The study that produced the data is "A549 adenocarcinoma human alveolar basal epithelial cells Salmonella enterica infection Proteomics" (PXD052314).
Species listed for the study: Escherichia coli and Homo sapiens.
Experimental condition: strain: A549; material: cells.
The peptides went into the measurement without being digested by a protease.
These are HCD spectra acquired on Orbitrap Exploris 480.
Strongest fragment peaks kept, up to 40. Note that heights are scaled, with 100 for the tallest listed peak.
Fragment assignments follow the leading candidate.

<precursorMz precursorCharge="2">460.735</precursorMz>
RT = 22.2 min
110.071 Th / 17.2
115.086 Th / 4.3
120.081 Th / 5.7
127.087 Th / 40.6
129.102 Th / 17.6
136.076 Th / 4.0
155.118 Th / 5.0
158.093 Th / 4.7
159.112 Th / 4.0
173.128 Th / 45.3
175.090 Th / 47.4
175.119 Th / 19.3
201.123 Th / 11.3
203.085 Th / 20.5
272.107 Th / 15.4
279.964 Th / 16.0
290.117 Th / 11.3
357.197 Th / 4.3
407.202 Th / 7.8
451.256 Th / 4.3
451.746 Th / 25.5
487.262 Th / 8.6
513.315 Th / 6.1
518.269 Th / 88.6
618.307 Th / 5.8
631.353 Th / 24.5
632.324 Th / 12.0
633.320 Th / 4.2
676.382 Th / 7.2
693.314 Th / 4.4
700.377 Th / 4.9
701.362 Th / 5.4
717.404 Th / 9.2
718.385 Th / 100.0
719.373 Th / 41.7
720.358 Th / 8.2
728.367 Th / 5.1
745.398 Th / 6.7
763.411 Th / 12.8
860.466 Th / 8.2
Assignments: y5 518.269, y6 631.353, y7 718.385, b2 203.085, b3 290.117, y7-H2O 700.377, y7-NH3 701.362, b3-H2O 272.107, a2 175.090, internal SI-CO 173.128, internal SI 201.123
Proposed peptide: AMSIGARSQ
ID confidence: good, 90%
Mods: none
Elemental formula: C36H65N13O13S
Calculated monoisotopic mass: 919.4546 Da
Bond coverage: 3 of 8
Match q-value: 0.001
Source protein: Proteasome subunit alpha type-1 (PSMA1, P25786)
Location: 158-166
Protein's organism: Homo sapiens
Residues whose order the peaks leave open: A1-M2, G5-Q9